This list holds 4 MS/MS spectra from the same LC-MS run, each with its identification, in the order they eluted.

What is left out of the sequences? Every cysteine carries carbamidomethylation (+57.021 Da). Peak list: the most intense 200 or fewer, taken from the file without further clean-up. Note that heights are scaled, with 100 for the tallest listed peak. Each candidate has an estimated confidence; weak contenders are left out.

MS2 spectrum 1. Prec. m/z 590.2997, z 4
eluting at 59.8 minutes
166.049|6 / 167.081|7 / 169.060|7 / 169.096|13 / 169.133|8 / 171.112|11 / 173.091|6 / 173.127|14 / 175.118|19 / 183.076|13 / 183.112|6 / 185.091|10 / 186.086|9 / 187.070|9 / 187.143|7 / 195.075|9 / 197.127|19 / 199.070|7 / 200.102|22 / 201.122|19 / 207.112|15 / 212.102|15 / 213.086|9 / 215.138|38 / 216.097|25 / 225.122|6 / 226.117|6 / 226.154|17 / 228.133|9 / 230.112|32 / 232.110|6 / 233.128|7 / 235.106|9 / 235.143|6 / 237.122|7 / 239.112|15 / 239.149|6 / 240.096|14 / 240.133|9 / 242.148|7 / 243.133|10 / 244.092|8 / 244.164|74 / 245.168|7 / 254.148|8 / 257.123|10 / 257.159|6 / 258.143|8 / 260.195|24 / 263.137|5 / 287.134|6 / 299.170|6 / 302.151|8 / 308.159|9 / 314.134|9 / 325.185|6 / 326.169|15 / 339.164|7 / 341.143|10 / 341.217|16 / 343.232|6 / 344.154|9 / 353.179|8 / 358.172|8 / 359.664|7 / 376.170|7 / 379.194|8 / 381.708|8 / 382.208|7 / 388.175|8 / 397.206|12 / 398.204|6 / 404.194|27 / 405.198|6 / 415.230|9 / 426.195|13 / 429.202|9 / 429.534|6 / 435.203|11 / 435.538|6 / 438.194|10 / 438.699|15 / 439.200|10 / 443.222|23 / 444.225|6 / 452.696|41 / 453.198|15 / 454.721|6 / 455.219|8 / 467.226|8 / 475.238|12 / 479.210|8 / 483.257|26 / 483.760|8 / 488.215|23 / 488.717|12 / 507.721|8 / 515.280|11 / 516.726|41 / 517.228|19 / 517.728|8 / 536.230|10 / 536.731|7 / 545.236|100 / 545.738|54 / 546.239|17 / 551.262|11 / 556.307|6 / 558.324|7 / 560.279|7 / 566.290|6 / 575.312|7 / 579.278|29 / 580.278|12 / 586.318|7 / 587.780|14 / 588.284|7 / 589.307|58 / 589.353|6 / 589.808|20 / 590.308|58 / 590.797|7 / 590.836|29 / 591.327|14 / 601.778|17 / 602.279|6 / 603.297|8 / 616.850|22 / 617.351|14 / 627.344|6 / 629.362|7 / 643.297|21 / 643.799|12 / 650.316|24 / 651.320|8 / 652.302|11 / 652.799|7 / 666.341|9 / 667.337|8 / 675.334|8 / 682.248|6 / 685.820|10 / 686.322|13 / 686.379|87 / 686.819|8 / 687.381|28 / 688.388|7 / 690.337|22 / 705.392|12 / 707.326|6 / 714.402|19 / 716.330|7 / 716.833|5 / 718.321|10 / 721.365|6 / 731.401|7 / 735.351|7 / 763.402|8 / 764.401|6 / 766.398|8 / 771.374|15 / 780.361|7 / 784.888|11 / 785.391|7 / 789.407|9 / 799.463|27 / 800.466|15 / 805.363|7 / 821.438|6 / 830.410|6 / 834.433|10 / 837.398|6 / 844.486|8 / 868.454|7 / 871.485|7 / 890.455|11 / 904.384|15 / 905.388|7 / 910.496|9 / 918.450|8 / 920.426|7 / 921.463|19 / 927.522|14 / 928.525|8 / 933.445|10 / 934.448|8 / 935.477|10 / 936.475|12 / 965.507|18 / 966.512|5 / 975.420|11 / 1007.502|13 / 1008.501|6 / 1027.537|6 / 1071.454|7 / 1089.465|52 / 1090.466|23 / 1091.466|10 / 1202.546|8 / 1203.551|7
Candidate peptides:
1) HTHVQDGEAGGITQQIGATNVPK: 0.99
Mods: none
Protein: Eukaryotic translation initiation factor 5B (eif5b, A0A671U8Y3)
Measured neutral mass: 2357.170 Da
Residues whose order the peaks leave open: H1-T2, T19-N20, P22-K23
Peaks accounted for: 244.164 is y2; 343.232 is y3; 558.324 is y5; 629.362 is y6; 686.379 is y7; 799.463 is y8; 927.522 is y9; 239.112 is b2; 376.170 is b3; 475.238 is b4; 603.297 is b5; 302.151 is b5(2+); 718.321 is b6; 359.664 is b6(2+); 388.175 is b7(2+); 904.384 is b8; 452.696 is b8(2+); 975.420 is b9; 488.215 is b9(2+); 516.726 is b10(2+); 1089.465 is b11; 545.236 is b11(2+); 1202.546 is b12; 601.778 is b12(2+); 652.302 is b13(2+); 435.203 is b13(3+); 716.330 is b14(2+); 780.361 is b15(2+); 226.154 is y2-H2O; 910.496 is y9-NH3; 479.210 is b9-H2O(2+); 507.721 is b10-H2O(2+); 1071.454 is b11-H2O; 536.230 is b11-H2O(2+); 643.297 is b13-H2O(2+); 707.326 is b14-H2O(2+); 186.086 is internal-AGG; 212.102 is internal-GAT-H2O; 228.133 is internal-GGI; 230.112 is internal-GAT; 242.148 is internal-IGA; 287.134 is internal-ATN; 299.170 is internal-QIG; 344.154 is internal-GATN; 358.172 is internal-TQQ; 245.168 is y2 isotope; 435.538 is b13(3+) isotope; 453.198 is b8(2+) isotope; 488.717 is b9(2+) isotope; 517.228 is b10(2+) isotope; 517.728 is b10(2+) 2nd isotope; 536.731 is b11-H2O(2+) isotope; 545.738 is b11(2+) isotope; 546.239 is b11(2+) 2nd isotope; 602.279 is b12(2+) isotope; 643.799 is b13-H2O(2+) isotope; 652.799 is b13(2+) isotope; 687.381 is y7 isotope; 688.388 is y7 2nd isotope; 716.833 is b14(2+) isotope; 800.466 is y8 isotope; 905.388 is b8 isotope; 928.525 is y9 isotope; 1090.466 is b11 isotope; 1091.466 is b11 2nd isotope; 1203.551 is b12 isotope

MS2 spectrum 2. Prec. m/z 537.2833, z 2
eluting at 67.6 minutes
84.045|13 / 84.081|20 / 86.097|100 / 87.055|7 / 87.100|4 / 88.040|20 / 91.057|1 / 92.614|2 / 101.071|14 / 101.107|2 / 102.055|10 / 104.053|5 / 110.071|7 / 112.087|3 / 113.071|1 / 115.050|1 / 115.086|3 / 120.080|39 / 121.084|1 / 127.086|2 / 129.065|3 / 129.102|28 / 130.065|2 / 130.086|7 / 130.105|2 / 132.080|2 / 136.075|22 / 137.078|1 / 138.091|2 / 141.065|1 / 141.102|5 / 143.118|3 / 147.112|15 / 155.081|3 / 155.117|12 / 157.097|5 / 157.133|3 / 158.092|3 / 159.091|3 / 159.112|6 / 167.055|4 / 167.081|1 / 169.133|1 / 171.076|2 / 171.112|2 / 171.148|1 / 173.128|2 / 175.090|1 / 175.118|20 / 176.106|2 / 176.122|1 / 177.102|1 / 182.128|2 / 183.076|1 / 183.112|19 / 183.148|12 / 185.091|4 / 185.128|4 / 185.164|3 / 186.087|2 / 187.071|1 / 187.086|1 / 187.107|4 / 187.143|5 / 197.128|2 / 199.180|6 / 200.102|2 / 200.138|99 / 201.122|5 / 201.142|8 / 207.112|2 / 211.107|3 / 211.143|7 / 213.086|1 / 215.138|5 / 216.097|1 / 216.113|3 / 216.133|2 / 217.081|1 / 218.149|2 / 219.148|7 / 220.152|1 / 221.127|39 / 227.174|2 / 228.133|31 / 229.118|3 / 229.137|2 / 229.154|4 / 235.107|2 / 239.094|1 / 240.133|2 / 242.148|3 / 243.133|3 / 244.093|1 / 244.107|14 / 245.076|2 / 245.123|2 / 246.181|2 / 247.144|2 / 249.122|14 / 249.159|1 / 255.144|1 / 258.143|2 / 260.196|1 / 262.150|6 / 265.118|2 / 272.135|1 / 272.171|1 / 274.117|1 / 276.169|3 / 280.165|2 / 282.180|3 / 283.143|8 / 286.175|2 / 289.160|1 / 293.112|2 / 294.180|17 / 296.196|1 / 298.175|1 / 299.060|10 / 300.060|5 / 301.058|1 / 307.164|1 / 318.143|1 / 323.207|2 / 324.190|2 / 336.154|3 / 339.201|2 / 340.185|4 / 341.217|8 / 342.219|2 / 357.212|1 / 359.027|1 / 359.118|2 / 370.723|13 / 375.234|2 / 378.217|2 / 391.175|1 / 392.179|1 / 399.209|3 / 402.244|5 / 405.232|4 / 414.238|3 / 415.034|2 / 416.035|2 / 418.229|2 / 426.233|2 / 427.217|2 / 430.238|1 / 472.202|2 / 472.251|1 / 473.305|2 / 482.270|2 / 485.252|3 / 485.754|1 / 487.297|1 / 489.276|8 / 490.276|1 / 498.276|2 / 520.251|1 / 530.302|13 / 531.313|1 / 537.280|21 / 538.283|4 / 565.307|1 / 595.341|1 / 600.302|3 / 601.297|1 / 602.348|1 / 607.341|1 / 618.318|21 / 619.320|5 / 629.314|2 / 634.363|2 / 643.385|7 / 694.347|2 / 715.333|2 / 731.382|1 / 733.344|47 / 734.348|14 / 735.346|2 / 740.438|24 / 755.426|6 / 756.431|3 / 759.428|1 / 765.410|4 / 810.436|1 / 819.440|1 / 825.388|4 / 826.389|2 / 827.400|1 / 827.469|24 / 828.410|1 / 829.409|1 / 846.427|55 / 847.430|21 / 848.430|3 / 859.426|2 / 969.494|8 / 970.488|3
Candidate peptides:
1) NLLDENLSR: 0.99
Mods: none
Protein: Desmoplakin b (LOC115591463, A0A671W225)
Measured neutral mass: 1072.552 Da
Residues whose order the peaks leave open: N1-L2
Peaks accounted for: 175.118 is y1; 262.150 is y2; 375.234 is y3; 489.276 is y4; 618.318 is y5; 733.344 is y6; 846.427 is y7; 228.133 is b2; 341.217 is b3; 158.092 is y1-NH3; 245.123 is y2-NH3; 472.251 is y4-NH3; 600.302 is y5-H2O; 601.297 is y5-NH3; 715.333 is y6-H2O; 828.410 is y7-H2O; 211.107 is b2-NH3; 323.207 is b3-H2O; 324.190 is b3-NH3; 87.055 is a1; 200.138 is a2; 537.280 is prec(2+); 359.118 is internal-DEN; 472.202 is internal-LDEN; 84.045 is E-H2O immonium; 86.097 is L/I immonium; 88.040 is D immonium; 102.055 is E immonium; 112.087 is R-NH3 immonium; 87.100 is L/I immonium isotope; 176.122 is y1 isotope; 201.142 is a2 isotope; 229.137 is b2 isotope; 342.219 is b3 isotope; 490.276 is y4 isotope; 619.320 is y5 isotope; 734.348 is y6 isotope; 735.346 is y6 2nd isotope; 829.409 is y7-H2O isotope; 847.430 is y7 isotope; 848.430 is y7 2nd isotope

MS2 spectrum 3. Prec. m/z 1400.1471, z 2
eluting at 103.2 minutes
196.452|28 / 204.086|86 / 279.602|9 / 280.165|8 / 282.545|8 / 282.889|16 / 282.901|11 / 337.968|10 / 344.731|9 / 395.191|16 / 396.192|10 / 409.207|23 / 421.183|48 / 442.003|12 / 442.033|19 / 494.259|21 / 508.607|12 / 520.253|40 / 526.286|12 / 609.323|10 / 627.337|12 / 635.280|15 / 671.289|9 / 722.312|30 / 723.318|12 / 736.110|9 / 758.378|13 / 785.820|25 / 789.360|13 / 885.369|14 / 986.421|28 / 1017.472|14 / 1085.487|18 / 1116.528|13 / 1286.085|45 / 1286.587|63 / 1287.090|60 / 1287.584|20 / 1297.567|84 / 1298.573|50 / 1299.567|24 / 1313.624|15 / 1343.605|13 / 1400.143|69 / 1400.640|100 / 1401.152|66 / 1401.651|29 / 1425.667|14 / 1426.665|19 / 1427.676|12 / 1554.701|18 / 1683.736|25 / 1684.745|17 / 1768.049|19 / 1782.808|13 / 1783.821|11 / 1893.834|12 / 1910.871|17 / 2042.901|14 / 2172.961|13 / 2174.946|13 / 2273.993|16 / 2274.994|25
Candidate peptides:
1) IDPTVTMMQVEEKPDVTYSDVGGCK: 0.99
Mods: only the fixed ones
Protein: 26S proteasome regulatory subunit 7 (PSMC2, A0A671YF28)
Measured neutral mass: 2798.280 Da
Residues whose order the peaks leave open: P3-V5, P14-D15, G22-K25
Peaks accounted for: 421.183 is y4; 520.253 is y5; 635.280 is y6; 722.312 is y7; 885.369 is y8; 986.421 is y9; 1085.487 is y10; 1297.567 is y12; 1425.667 is y13; 1554.701 is y14; 1683.736 is y15; 1782.808 is y16; 1910.871 is y17; 2172.961 is y19; 2273.993 is y20; 1286.085 is y23(2+); 1343.605 is y24(2+); 526.286 is b5; 627.337 is b6; 758.378 is b7; 1017.472 is b9; 1116.528 is b10; 1893.834 is y17-NH3; 409.207 is b4-H2O; 609.323 is b6-H2O; 1400.143 is prec(2+); 723.318 is y7 isotope; 1286.587 is y23(2+) isotope; 1287.090 is y23(2+) 2nd isotope; 1287.584 is y23(2+) 3rd isotope; 1298.573 is y12 isotope; 1299.567 is y12 2nd isotope; 1400.640 is prec(2+) isotope; 1401.152 is prec(2+) 2nd isotope; 1401.651 is prec(2+) 3rd isotope; 1426.665 is y13 isotope; 1427.676 is y13 2nd isotope; 1684.745 is y15 isotope; 1783.821 is y16 isotope; 2274.994 is y20 isotope

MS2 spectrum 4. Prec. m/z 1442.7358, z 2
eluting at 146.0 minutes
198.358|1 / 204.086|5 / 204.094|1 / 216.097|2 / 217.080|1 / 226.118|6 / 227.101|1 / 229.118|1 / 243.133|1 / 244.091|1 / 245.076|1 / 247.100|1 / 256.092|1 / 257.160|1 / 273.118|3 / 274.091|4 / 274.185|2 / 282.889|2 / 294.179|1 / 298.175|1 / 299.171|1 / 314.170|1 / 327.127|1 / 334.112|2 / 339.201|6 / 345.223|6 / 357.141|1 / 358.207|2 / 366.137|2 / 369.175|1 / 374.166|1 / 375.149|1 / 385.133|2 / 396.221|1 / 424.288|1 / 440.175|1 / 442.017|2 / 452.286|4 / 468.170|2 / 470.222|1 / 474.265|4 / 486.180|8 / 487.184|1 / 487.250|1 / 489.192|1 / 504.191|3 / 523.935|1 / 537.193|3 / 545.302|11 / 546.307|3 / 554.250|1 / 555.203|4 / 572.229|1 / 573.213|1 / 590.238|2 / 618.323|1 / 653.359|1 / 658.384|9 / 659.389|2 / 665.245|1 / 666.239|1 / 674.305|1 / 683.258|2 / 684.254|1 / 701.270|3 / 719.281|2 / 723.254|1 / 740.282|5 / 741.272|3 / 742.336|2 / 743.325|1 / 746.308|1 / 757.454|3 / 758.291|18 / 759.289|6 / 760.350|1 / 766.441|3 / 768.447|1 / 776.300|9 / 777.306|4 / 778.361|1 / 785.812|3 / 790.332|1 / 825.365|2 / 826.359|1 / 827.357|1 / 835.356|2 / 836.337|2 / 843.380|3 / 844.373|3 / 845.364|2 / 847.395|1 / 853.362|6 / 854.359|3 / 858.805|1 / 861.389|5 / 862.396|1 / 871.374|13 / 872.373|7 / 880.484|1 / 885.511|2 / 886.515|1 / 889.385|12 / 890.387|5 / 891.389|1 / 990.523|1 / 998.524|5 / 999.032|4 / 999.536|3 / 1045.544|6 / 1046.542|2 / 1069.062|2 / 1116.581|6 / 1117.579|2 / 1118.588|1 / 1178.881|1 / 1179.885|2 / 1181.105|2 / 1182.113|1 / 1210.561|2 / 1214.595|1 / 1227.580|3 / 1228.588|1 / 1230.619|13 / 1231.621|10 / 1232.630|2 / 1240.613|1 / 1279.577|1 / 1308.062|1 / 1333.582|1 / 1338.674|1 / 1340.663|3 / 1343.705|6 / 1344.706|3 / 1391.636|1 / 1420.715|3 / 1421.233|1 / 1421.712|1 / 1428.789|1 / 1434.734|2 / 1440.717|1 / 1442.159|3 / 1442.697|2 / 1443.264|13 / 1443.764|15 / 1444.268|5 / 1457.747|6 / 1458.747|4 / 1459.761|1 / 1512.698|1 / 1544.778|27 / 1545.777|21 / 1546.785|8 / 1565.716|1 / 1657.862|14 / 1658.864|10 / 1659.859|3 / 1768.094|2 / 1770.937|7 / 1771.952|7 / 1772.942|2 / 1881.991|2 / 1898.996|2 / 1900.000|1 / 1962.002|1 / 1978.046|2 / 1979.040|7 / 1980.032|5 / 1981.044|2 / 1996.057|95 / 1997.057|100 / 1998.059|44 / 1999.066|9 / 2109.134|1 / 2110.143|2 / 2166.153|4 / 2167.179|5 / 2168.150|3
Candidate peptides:
1) EGTDTSQGIPQLISNINACQVIAEAVR: 0.90
Mods: only the fixed ones
Protein: T-complex protein 1 subunit eta (CCT7, A0A671TU70)
Measured neutral mass: 2883.457 Da
Residues whose order the peaks leave open: E1-T5, S6-Q7, V26-R27
Peaks accounted for: 274.185 is y2; 345.223 is y3; 474.265 is y4; 545.302 is y5; 658.384 is y6; 757.454 is y7; 885.511 is y8; 1045.544 is y9; 1116.581 is y10; 1230.619 is y11; 1343.705 is y12; 1457.747 is y13; 1544.778 is y14; 1657.862 is y15; 1770.937 is y16; 1898.996 is y17; 1996.057 is y18; 998.524 is y18(2+); 2109.134 is y19; 2166.153 is y20; 504.191 is b5; 719.281 is b7; 776.300 is b8; 889.385 is b9; 1227.580 is b12; 1340.663 is b13; 257.160 is y2-NH3; 1440.717 is y13-NH3; 1881.991 is y17-NH3; 1978.046 is y18-H2O; 1979.040 is y18-NH3; 385.133 is b4-H2O; 486.180 is b5-H2O; 573.213 is b6-H2O; 701.270 is b7-H2O; 758.291 is b8-H2O; 871.374 is b9-H2O; 1210.561 is b12-NH3; 861.389 is a9; 216.097 is internal-SQ; 217.080 is internal-TD; 226.118 is internal-PQ; 273.118 is internal-SQG; 299.171 is internal-QGI; 314.170 is internal-IAE; 339.201 is internal-IPQ; 374.166 is internal-TSQG; 375.149 is internal-GTDT; 396.221 is internal-QGIP; 452.286 is internal-IPQL; 653.359 is internal-PQLISN; 487.184 is b5-H2O isotope; 546.307 is y5 isotope; 659.389 is y6 isotope; 759.289 is b8-H2O isotope; 777.306 is b8 isotope; 862.396 is a9 isotope; 872.373 is b9-H2O isotope; 886.515 is y8 isotope; 890.387 is b9 isotope; 891.389 is b9 2nd isotope; 999.032 is y18(2+) isotope; 999.536 is y18(2+) 2nd isotope; 1046.542 is y9 isotope; 1117.579 is y10 isotope; 1118.588 is y10 2nd isotope; 1228.588 is b12 isotope; 1231.621 is y11 isotope; 1232.630 is y11 2nd isotope; 1344.706 is y12 isotope; 1458.747 is y13 isotope; 1459.761 is y13 2nd isotope; 1545.777 is y14 isotope; 1546.785 is y14 2nd isotope; 1658.864 is y15 isotope; 1659.859 is y15 2nd isotope; 1771.952 is y16 isotope; 1772.942 is y16 2nd isotope; 1900.000 is y17 isotope; 1980.032 is y18-NH3 isotope; 1981.044 is y18-NH3 2nd isotope; 1997.057 is y18 isotope; 1998.059 is y18 2nd isotope; 1999.066 is y18 3rd isotope; 2110.143 is y19 isotope

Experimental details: The sample was obtained from Sparus aurata. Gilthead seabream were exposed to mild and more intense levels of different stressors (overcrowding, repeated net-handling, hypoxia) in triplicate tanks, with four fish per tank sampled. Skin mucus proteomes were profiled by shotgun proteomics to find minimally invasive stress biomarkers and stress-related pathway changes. Sample details: material: skin mucus; treatment: hypoxia. Protein cleavage by trypsin. The experiment used Q Exactive as its mass spectrometer.